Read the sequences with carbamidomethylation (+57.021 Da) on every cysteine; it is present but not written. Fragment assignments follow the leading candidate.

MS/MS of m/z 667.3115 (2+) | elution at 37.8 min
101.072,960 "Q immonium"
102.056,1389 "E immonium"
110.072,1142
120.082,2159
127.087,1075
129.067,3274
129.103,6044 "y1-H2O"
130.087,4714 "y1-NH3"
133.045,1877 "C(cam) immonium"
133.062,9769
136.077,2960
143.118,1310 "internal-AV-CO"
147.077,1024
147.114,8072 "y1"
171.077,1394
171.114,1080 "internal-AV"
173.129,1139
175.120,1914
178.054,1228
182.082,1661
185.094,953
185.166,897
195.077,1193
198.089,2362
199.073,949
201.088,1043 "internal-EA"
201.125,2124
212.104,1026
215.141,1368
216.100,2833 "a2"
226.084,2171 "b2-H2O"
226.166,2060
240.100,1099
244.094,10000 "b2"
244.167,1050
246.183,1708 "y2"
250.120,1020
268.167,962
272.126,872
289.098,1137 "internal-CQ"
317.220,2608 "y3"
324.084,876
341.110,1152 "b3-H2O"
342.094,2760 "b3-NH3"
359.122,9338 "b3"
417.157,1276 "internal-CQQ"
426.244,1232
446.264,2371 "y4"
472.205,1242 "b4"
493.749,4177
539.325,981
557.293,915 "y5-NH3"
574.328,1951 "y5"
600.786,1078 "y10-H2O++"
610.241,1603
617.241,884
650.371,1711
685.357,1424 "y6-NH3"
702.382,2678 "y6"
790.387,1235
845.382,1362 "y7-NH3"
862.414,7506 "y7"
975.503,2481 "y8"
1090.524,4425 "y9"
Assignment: N[+0.9840]QDLCQQEAVK - 70% / NQ[+0.9840]DLCQQEAVK - 30%
Protein: Protein disulfide-isomerase A5 (PDIA5, Q14554)
Position in protein: 461-471
Species: Homo sapiens

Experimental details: The biological material was derived from Homo sapiens. Recorded for this sample: method: Q Exactive, LC-MS/MS. Peptides were generated by digestion with trypsin. These are HCD spectra.